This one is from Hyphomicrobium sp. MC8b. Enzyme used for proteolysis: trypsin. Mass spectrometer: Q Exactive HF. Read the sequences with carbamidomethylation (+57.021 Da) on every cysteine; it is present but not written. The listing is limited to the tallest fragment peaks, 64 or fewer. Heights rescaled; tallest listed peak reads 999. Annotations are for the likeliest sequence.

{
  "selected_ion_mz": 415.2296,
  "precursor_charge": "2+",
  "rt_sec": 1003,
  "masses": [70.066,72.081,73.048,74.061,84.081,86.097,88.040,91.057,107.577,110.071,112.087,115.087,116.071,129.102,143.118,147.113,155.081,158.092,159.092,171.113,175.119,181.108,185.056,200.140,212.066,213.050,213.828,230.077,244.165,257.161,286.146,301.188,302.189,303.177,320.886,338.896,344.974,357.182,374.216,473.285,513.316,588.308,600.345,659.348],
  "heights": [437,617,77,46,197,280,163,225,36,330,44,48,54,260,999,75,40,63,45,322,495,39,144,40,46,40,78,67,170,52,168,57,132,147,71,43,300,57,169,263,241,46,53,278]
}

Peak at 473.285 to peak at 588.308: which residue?
The gap equals 115.023 and corresponds to aspartate (D), which has a residue mass of 115.027.

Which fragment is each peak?
175.119 [y1 +R] | 303.177 [y3 +AG] | 374.216 [y4 +A] | 473.285 [y5 +V] | 588.308 [y6 +D] | 659.348 [y7 +A] | 171.113 [b2 +AV] | 357.182 [b4 +AD] | 158.092 [y1-NH3] | 286.146 [y3-NH3] | 143.118 [a2] | 72.081 [imm V] | 88.040 [imm D] | 112.087 [imm R-NH3]

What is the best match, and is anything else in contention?
AVADVAAGR
Conf.: very high, 99%

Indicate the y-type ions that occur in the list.
y1, y3, y4, y5, y6 and y7.